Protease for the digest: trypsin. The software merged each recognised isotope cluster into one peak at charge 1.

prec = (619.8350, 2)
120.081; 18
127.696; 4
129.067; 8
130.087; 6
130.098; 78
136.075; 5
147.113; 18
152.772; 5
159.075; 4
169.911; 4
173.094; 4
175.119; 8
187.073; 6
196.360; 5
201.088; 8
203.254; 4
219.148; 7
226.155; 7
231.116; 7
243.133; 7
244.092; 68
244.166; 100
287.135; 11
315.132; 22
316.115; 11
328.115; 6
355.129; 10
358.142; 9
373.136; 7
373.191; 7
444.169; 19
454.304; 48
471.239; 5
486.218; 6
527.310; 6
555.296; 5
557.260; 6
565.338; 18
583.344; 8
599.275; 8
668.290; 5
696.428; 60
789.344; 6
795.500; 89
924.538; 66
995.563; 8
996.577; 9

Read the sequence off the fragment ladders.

The precursor at m/z 619.8350 with charge 2+ has a neutral mass of 1237.655 Da.

We read the y series from the C-terminus, starting from water plus a proton (19.018):
y1 147.113: +128.095 = K
y2 244.166: +97.053 = P
y4 454.304: +210.138 = a mass that would fit L/I + P
y5 583.344: +129.040 = E
y6 696.428: +113.084 = L/I
y7 795.500: +99.072 = V
y8 924.538: +129.038 = E
y9 995.563: +71.025 = A
Delta (MH+ - last y): 243.10 = a mass that would fit D + Q, or E + N, or G + W

Stepping through the b ions from the N-terminus, beginning from a proton (1.007):
b? 129.067: +128.060 = a mass that would fit Q, or A + G
b? 244.092: +115.025 = D
b? 315.132: +71.040 = A
b? 444.169: +129.037 = E

The steps fix <128.060>DAEVLE<210.138>PK, where a mass stands for residues that they leave open. Read L as L or I.

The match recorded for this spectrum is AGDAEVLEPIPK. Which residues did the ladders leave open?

Gap 128.060 -> AG (128.059)
Gap 210.138 -> PI (210.137)
Total: 1237.655 Da calculated, 1237.655 Da from the precursor.

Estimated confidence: 0.99
Peak labels:
m/z 244.166: y2
m/z 795.500: y7
m/z 244.092: b3
m/z 924.538: y8
m/z 696.428: y6
m/z 454.304: y4
m/z 315.132: b4
m/z 444.169: b5
m/z 147.113: y1
m/z 565.338: y5-H2O
m/z 287.135: a4
m/z 316.115: int. DAE
m/z 583.344: y5
m/z 201.088: int. AE
m/z 129.067: b2
m/z 995.563: y9
m/z 373.136: int. GDAE
m/z 243.133: int. LE
m/z 226.155: y2-H2O
m/z 130.087: y1-NH3
m/z 187.073: int. DA
m/z 159.075: int. DA-CO
m/z 173.094: int. AE-CO